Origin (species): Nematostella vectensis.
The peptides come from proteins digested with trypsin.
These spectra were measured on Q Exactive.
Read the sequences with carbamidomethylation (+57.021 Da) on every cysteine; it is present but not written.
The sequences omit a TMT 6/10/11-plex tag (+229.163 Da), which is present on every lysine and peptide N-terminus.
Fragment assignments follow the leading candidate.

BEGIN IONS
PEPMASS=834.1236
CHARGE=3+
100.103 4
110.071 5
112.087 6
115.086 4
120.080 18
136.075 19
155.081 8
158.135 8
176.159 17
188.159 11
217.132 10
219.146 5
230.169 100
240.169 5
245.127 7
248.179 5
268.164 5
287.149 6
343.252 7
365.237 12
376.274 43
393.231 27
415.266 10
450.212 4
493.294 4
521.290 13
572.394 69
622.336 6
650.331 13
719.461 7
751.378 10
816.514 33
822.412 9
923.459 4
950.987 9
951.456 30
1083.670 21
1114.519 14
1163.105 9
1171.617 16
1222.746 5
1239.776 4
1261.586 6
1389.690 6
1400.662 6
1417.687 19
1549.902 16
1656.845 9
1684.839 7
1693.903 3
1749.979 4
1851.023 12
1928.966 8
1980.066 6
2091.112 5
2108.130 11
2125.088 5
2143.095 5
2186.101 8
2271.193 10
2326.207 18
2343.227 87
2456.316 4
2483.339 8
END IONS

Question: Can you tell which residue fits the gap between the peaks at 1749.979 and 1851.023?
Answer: A gap of 101.044 fits threonine (T), residue mass 101.048.

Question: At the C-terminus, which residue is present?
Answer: Lysine, K.

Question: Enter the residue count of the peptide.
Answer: Residue count: 17.

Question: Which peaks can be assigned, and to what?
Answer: cleaved tag at 230.169; y3 at 572.394; y1 at 376.274; y5 at 816.514; b6 at 951.456; b1 at 393.231; y8 at 1083.670; Imm-Y at 136.075; b9 at 1417.687; Imm-F at 120.080; y11 at 1549.902; b7 at 1114.519; b2 at 521.290; b3 at 650.331; y14 at 1851.023; a1 at 365.237; y16 at 2108.130; b4 at 751.378; PF-CO internal at 217.132; a12 at 1656.845; b5 at 822.412; b14 at 1928.966; PG internal at 155.081; b12 at 1684.839; PF internal at 245.127; y4 at 719.461; a3 at 622.336; a9 at 1389.690; b8 at 1261.586; y15 at 1980.066; b9-NH3 at 1400.662; Imm-R-NH3 at 112.087; y16-NH3 at 2091.112; y9-NH3 at 1222.746; PGL internal at 268.164; b16 at 2125.088; a2 at 493.294; a6 at 923.459; y9 at 1239.776; y13 at 1749.979

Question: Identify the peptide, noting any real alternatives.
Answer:
1. YQETAEYFRPGLPFPVK	very strong, 99%

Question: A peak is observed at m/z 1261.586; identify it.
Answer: At m/z 1261.586: b8, corresponding to the first 8 residues (YQETAEYF), charge 1+.